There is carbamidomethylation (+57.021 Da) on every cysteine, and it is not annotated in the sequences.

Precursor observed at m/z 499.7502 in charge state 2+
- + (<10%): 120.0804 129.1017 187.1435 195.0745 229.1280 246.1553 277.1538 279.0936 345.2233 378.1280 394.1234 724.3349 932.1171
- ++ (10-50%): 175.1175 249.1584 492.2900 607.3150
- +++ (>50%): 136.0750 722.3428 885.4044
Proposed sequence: IYDDFVAR - 0.99
Modified residues: none
Molecular formula: C46H67N11O14
Monoisotopic mass: 997.4869 Da
Bonds covered: 7 of 7
Source protein: Aldehyde dehydrogenase domain-containing protein (alh-1, Q20780)
Protein positions: 324-331
Measured neutral mass: 997.486 Da
Order taken from the database: none
Assigned peaks: {"y1": 175.1175, "y2": 246.1553, "y3": 345.2233, "y4": 492.2900, "y5": 607.3150, "y6": 722.3428, "y7": 885.4044, "b2": 277.1538, "y2-NH3": 229.1280, "a2": 249.1584, "internal YD": 279.0936, "internal DDF": 378.1280, "internal YDD": 394.1234, "Imm-F": 120.0804, "Imm-Y": 136.0750}

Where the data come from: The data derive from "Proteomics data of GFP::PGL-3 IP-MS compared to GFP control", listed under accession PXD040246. This one is from Caenorhabditis elegans. Experimental condition: material: embryos; treatment: heat stress (26 °C); extract: GFP-Trap immunoprecipitation. Protease used: trypsin. Fragmentation was carried out by HCD, with Orbitrap Exploris 480 as the instrument.